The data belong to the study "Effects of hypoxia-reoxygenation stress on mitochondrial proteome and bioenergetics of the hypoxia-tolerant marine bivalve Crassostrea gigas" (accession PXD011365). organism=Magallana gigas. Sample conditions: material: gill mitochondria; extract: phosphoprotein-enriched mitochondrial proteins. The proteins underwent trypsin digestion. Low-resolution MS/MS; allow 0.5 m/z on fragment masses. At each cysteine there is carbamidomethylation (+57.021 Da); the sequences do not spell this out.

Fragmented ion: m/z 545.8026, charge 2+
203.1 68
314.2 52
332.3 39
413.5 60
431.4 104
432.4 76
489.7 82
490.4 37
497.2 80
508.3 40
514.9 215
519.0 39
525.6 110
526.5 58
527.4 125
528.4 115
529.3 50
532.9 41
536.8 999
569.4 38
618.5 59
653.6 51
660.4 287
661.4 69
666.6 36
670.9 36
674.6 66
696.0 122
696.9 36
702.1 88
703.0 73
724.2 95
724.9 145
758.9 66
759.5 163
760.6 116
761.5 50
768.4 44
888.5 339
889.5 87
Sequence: TTEVLDTALK [0.99]
Modifications: none | Precursor error: -1.0 ppm | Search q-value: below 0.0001 | Precursor neutral mass: 1089.591 Da
Identified fragments:
660.4  y_6
759.5  y_7 +V
888.5  y_8 +E
203.1  b_2 +TT
332.3  b_3 +E
431.4  b_4 +V
536.8  precursor-H2O^2
661.4  y_6 iso1
889.5  y_8 iso1